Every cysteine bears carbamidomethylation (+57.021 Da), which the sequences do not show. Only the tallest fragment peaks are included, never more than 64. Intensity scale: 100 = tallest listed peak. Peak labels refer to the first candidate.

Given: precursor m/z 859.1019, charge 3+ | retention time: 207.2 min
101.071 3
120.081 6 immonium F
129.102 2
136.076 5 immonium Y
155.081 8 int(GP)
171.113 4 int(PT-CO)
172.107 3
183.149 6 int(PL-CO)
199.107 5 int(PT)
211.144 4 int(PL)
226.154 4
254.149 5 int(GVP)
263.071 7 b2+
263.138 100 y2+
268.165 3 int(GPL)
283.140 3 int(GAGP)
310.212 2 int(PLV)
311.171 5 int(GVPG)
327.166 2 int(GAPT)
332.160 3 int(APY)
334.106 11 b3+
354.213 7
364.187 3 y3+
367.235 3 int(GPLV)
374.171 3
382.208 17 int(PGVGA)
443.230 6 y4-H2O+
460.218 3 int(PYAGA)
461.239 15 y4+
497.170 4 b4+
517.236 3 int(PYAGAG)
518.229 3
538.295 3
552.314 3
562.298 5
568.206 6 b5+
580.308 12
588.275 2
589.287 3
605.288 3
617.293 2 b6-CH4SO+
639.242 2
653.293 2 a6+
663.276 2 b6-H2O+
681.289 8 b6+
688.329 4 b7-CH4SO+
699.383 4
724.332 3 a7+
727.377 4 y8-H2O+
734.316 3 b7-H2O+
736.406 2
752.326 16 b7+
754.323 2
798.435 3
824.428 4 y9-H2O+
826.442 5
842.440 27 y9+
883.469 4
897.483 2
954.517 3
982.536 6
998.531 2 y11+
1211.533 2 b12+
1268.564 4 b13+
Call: M[Oxidation]DAYALAPYAGAGPLVGVPGVGAPTPF, probability 0.99
Modifications: oxidation on M1 | Elemental formula: C120H179N27O34S | Monoisotopic mass: 2574.2828 Da | Precursor error: +0.4 ppm | Intensity explained: 79% | Bonds covered: 13 of 26 | From protein: Protein FAM83H (FAM83H, Q6ZRV2) | Protein positions: 294-320 | Organism: Homo sapiens | Neutral mass: 2574.284 Da | Residues whose order the peaks leave open: M1-D2, P8-A12, P14-V16, G17-V18, P19-A23, P26-F27

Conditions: The analysed material came from Homo sapiens. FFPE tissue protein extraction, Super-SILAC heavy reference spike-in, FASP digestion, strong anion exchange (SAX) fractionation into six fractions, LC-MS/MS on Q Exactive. Sample details: material: prostate tissue (FFPE radical prostatectomy); extract: whole cell protein extract, SAX fractionated; method: Super-SILAC spike-in reference, Q Exactive. Method used for fragmentation: HCD.